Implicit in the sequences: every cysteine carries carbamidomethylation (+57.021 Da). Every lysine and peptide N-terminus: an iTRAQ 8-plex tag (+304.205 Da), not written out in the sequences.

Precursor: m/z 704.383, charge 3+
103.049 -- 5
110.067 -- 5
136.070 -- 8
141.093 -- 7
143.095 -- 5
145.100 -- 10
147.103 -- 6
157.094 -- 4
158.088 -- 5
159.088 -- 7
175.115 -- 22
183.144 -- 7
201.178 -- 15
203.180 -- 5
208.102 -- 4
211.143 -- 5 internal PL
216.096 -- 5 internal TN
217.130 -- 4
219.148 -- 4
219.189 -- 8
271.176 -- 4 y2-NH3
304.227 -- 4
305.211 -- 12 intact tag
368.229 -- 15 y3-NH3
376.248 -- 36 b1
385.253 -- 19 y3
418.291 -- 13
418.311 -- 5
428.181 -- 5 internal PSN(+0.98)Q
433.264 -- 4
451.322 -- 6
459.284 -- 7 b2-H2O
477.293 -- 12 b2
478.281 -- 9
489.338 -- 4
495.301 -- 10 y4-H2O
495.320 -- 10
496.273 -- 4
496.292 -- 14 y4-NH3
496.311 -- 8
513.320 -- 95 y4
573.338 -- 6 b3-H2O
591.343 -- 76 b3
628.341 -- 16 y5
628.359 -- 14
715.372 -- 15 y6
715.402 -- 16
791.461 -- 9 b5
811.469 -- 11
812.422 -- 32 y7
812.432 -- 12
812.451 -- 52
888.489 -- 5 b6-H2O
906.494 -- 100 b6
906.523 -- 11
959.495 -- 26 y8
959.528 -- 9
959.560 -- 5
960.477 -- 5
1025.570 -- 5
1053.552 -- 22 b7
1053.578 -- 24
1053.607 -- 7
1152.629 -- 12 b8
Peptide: ATNISDFVFPSN(+0.98)QPLR
How sure: 0.99
Cleavages seen: 12 of 15 | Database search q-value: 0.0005 | Residues whose order the peaks leave open: I4-S5, P14-R16

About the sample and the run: Source species: Arachis hypogaea. Sample conditions: run type: fraction series; material: shell; extract: high-pH reversed-phase peptide fraction; itraq channels: mixed treatment conditions. The peptides result from digestion with trypsin. Acquisition was done on TripleTOF 5600.